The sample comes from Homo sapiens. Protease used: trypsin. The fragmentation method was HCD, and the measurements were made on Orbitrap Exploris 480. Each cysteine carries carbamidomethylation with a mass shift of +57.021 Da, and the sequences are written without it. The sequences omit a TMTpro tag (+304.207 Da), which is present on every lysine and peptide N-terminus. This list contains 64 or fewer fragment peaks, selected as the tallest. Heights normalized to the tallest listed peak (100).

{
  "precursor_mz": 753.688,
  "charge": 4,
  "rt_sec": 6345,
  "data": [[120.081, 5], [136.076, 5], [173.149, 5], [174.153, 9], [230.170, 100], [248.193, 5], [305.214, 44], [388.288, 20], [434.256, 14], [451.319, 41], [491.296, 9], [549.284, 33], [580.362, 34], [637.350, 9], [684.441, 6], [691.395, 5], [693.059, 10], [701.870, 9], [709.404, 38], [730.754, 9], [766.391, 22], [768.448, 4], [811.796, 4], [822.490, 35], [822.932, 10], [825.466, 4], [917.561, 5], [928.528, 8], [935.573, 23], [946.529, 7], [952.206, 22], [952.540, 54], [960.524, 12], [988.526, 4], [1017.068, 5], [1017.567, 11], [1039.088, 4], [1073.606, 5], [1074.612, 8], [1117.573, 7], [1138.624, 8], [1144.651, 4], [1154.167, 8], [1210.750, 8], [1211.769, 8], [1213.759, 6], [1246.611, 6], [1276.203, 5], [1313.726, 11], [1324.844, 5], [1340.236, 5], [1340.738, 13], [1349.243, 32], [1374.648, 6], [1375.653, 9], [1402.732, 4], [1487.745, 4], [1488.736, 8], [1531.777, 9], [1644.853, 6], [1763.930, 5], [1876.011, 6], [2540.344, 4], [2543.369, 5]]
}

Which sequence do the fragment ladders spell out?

For the precursor at m/z 753.688 in charge state 4+, the neutral mass is 3010.723 Da.

Reading from the C-terminal end, the y series starts at water plus a proton (19.018):
y1 451.319: +432.301 = K(+304.21)
y2 580.362: +129.043 = E
y3 709.404: +129.042 = E
y4 822.490: +113.086 = L/I
y5 935.573: +113.083 = L/I
Intact peptide (MH+) less the final y ion: 2076.16 = a gap, not read here

For the b series, read from the N-terminus and start from a proton (1.007):
b1 434.256: +433.249 = E with the terminal +304.21
b2 549.284: +115.028 = D
b4 1144.651: +595.367 = a gap (could be K(+304.21) + Y, in either order)
b6 1402.732: +258.081 = a mass that would fit E + E
b7 1531.777: +129.045 = E
b8 1644.853: +113.076 = L/I

Given the precursor mass, the b ion at 1644.853 and the y ion at 935.573 break bonds that are 432.31 apart: K(+304.21)

That gives ED[595.367 Da][258.081 Da]ELKLLEEK; these steps do not settle the rest. L stands for leucine or isoleucine, which have the same mass.

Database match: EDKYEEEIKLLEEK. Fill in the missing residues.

- K(+304.21)Y: calculated 595.365, observed 595.367
- EE: calculated 258.085, observed 258.081
Peptide mass: 3010.722 Da (calculated).

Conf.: firm, 99%
Peak identities: imm(Y) = 136.08; whole tag = 305.21; b1 = 434.26; y1 = 451.32; b3++ = 491.30; b2 = 549.28; y2 = 580.36; b5++ = 637.35; y6++ = 684.44; y3-H2O = 691.40; b9+++ = 693.06; b6++ = 701.87; y3 = 709.40; b10+++ = 730.75; b7++ = 766.39; b11+++ = 768.45; y4 = 822.49; b8++ = 822.93; y5-H2O = 917.56; y5 = 935.57; b9++ = 1039.09; b4 = 1144.65; b6 = 1402.73; b7 = 1531.78; b8 = 1644.85